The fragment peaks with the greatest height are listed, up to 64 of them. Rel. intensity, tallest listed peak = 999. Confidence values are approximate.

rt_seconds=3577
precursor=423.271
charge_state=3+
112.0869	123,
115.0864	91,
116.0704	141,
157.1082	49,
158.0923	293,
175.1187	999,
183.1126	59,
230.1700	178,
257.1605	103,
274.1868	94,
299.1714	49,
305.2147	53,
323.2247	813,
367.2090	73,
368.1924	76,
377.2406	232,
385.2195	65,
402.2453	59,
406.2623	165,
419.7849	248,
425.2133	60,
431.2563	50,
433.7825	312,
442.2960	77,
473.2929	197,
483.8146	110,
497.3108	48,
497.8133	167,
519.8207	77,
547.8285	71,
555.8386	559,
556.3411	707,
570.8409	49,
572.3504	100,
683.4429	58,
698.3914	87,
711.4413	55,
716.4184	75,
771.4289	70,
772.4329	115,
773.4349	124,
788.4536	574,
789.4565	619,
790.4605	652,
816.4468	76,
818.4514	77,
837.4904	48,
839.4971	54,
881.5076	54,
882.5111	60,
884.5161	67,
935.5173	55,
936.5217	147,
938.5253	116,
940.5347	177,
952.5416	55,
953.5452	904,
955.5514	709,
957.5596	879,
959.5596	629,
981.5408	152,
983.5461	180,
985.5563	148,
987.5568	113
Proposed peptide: RDILRVQLVR
Match confidence: 95%
Backbone bonds with an ion: 4 of 9 | Species: Homo sapiens | Stretches of unproven order: R1-I3, L4-V6, Q7-L8
Labelled peaks: 112.0869 [immonium R-NH3] | 157.1082 [y_1-H2O] | 158.0923 [y_1-NH3] | 175.1187 [y_1] | 257.1605 [y_2-NH3] | 274.1868 [y_2] | 367.2090 [b_3-H2O] | 368.1924 [b_3-NH3] | 377.2406 [b_6^2] | 385.2195 [b_3] | 433.7825 [y_7-NH3^2] | 442.2960 [y_7^2] | 497.8133 [b_8^2]

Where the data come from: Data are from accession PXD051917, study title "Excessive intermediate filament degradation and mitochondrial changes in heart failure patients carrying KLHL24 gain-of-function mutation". This sample is of Homo sapiens origin. The digest was prepared with trypsin. The spectra come from Orbitrap Exploris 480, and fragmentation was by HCD.